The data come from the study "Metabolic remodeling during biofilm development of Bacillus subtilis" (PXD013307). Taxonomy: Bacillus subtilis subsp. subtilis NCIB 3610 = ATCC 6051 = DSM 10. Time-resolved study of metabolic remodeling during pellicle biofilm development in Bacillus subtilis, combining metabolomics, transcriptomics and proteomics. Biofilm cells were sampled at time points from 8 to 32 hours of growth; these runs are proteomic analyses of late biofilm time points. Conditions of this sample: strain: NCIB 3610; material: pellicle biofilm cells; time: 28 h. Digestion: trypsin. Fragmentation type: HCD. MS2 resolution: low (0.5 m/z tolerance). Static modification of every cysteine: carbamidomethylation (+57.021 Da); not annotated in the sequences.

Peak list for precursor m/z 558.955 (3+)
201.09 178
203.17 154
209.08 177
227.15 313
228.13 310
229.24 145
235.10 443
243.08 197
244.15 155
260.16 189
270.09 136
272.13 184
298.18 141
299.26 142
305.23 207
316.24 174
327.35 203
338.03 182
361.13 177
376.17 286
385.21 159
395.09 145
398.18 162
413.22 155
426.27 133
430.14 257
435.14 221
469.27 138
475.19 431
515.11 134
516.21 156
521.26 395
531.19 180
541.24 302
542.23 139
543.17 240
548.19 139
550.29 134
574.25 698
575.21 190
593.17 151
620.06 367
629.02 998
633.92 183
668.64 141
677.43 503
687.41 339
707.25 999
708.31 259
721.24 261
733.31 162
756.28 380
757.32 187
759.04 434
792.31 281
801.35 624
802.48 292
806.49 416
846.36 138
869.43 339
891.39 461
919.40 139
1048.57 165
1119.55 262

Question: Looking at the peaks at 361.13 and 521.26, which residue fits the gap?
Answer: Between the peaks lies a gap of 160.13, matching cysteine (C) with carbamidomethylation, for which the residue mass is 160.03.

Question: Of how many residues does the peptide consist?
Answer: 15 residues long.

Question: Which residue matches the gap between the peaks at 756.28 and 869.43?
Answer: The difference is 113.15, which corresponds to leucine or isoleucine (L/I), residue mass 113.08.

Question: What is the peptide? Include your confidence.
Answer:
* SAYPHAEIVSVCTIK, 99%

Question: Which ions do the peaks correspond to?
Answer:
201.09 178 n/a
203.17 154 n/a
209.08 177 n/a
227.15 313 n/a
228.13 310 n/a
229.24 145 n/a
235.10 443 n/a
243.08 197 y2-NH3
244.15 155 n/a
260.16 189 y2
270.09 136 n/a
272.13 184 n/a
298.18 141 n/a
299.26 142 n/a
305.23 207 n/a
316.24 174 n/a
327.35 203 n/a
338.03 182 n/a
361.13 177 y3
376.17 286 n/a
385.21 159 n/a
395.09 145 n/a
398.18 162 n/a
413.22 155 n/a
426.27 133 b8-H2O^2
430.14 257 n/a
435.14 221 b8^2
469.27 138 n/a
475.19 431 n/a
515.11 134 n/a
516.21 156 n/a
521.26 395 y4
531.19 180 n/a
541.24 302 n/a
542.23 139 n/a
543.17 240 n/a
548.19 139 n/a
550.29 134 n/a
574.25 698 n/a
575.21 190 n/a
593.17 151 n/a
620.06 367 n/a
629.02 998 y11^2
633.92 183 n/a
668.64 141 n/a
677.43 503 y12^2
687.41 339 n/a
707.25 999 y6
708.31 259 n/a
721.24 261 n/a
733.31 162 n/a
756.28 380 b7
757.32 187 b7 isotope
759.04 434 y13^2
792.31 281 n/a
801.35 624 n/a
802.48 292 n/a
806.49 416 y7
846.36 138 n/a
869.43 339 b8
891.39 461 n/a
919.40 139 y8
1048.57 165 y9
1119.55 262 y10